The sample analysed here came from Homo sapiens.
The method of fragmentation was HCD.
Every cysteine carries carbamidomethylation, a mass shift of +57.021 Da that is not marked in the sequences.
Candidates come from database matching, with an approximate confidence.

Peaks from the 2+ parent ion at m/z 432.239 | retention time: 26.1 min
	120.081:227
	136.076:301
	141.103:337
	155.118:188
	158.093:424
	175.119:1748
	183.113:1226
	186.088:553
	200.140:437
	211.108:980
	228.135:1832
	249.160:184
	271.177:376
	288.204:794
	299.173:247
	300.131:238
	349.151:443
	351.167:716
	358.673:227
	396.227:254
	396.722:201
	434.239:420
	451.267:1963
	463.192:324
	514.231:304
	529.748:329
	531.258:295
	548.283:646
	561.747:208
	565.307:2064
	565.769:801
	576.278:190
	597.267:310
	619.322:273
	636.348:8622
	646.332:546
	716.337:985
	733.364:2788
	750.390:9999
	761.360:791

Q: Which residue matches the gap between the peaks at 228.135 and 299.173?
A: The match is alanine (A): gap 71.038, residue mass 71.037.

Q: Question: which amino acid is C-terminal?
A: Residue: arginine (R).

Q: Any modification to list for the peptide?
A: No.

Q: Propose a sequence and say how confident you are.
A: INANYIR, probability 0.99

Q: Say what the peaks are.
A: 750.390 y6; 636.348 y5; 733.364 y6-17; 565.307 y4; 451.267 y3; 228.135 b2; 175.119 y1; 211.108 b2-17; 288.204 y2; 548.283 y4-17; 186.088 int. NA; 349.151 int. ANY; 200.140 a2; 158.093 y1-17; 434.239 y3-17; 271.177 a3; 463.192 int. NANY; 136.076 imm Y; 619.322 y5-17; 299.173 b3; 300.131 int. NAN; 576.278 b5

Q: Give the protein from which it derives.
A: Receptor-type tyrosine-protein phosphatase R (PTPRR, Q15256), residues 447 to 453; number of other genes with the same peptide: 2.

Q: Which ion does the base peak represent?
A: The ion y6 gives the peak at m/z 750.390; it corresponds to the last 6 residues (NANYIR), charge 1+.